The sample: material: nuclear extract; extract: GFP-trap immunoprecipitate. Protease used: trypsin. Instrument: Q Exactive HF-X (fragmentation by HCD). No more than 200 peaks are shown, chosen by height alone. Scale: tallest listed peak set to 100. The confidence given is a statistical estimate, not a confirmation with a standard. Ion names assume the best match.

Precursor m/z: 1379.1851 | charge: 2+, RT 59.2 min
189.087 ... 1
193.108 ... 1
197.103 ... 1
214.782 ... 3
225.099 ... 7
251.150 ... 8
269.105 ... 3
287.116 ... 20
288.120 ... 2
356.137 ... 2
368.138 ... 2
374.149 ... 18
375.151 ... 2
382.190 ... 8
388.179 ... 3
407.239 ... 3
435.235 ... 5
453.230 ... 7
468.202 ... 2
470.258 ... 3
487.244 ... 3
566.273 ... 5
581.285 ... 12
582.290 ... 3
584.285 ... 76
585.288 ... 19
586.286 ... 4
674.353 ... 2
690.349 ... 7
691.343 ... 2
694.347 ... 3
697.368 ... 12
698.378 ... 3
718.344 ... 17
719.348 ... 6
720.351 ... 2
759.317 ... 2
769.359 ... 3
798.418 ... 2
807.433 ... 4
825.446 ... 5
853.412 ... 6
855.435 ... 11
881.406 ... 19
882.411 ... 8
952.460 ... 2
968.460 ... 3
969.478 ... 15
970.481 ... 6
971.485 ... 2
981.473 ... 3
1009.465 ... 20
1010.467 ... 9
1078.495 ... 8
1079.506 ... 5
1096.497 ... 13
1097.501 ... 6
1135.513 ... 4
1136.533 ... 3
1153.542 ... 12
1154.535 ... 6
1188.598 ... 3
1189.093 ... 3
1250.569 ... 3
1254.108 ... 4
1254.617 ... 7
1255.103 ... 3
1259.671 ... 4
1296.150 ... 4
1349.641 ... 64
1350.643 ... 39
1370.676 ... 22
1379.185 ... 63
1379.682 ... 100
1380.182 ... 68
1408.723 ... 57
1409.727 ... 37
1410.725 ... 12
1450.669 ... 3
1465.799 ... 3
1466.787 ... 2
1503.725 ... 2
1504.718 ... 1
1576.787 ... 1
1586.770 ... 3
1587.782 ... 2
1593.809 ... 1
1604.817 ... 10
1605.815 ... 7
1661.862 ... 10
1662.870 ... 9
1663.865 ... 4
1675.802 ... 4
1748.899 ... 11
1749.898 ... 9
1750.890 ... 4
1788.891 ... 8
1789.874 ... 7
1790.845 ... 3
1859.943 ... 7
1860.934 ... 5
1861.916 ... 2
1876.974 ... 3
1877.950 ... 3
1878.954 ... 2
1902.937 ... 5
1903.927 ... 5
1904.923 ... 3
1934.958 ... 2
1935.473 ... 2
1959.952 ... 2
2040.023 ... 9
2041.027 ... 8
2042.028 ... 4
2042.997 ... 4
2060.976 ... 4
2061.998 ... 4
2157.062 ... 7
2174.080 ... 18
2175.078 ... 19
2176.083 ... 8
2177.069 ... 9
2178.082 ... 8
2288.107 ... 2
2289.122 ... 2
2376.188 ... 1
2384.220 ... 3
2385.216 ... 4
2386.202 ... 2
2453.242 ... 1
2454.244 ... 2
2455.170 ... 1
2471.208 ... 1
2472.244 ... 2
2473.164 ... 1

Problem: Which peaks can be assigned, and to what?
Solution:
mz,ion
287.116,y_2
374.149,y_3
584.285,y_5
697.368,y_6
798.418,y_7
855.435,y_8
969.478,y_9
1408.723,y_14
1661.862,y_17
1748.899,y_18
1876.974,y_19
2040.023,y_20
2376.188,y_23
1188.598,y_23^2+
1254.108,y_24^2+
251.150,b_2
382.190,b_3
453.230,b_4
581.285,b_5
718.344,b_6
881.406,b_7
1009.465,b_8
1096.497,b_9
1250.569,b_11
1349.641,b_12
1503.725,b_14
1675.802,b_16
1788.891,b_17
1902.937,b_18
1959.952,b_19
2060.976,b_20
2174.080,b_21
2384.220,b_23
269.105,y_2-H2O
356.137,y_3-H2O
566.273,y_5-H2O
952.460,y_9-NH3
1859.943,y_19-NH3
2288.107,y_22-NH3
1078.495,b_9-H2O
1135.513,b_10-H2O
1586.770,b_15-H2O
2042.997,b_20-H2O
2157.062,b_21-NH3
2453.242,b_24-H2O
1296.150,b_25-NH3^2+
690.349,a_6
853.412,a_7
981.473,a_8
1370.676,precursor-NH3^2+
1379.185,precursor^2+
197.103,int(SH-CO)
225.099,int(SH)
435.235,int(PLSH)
468.202,int(HMAQ)
288.120,y_2 isotope
375.151,y_3 isotope
582.290,b_5 isotope
585.288,y_5 isotope
586.286,y_5 2nd isotope
698.378,y_6 isotope
719.348,b_6 isotope
720.351,b_6 2nd isotope
882.411,b_7 isotope
970.481,y_9 isotope
971.485,y_9 2nd isotope
1010.467,b_8 isotope
1079.506,b_9-H2O isotope
1097.501,b_9 isotope
1189.093,y_23^2+ isotope
1254.617,y_24^2+ isotope
1350.643,b_12 isotope
1379.682,precursor^2+ isotope
1380.182,precursor^2+ 2nd isotope
1409.727,y_14 isotope
1410.725,y_14 2nd isotope
1504.718,b_14 isotope
1587.782,b_15-H2O isotope
1662.870,y_17 isotope
1663.865,y_17 2nd isotope
1749.898,y_18 isotope
1750.890,y_18 2nd isotope
1860.934,y_19-NH3 isotope
1903.927,b_18 isotope
1904.923,b_18 2nd isotope
2041.027,y_20 isotope
2042.028,y_20 2nd isotope
2175.078,b_21 isotope
2176.083,b_21 2nd isotope
2177.069,b_21 3rd isotope
2289.122,y_22-NH3 isotope
2385.216,b_23 isotope
2386.202,b_23 2nd isotope
2454.244,b_24-H2O isotope

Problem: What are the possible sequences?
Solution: LHMAQHYQSGPVPGTAINGTLPLSHM (prob. 0.99)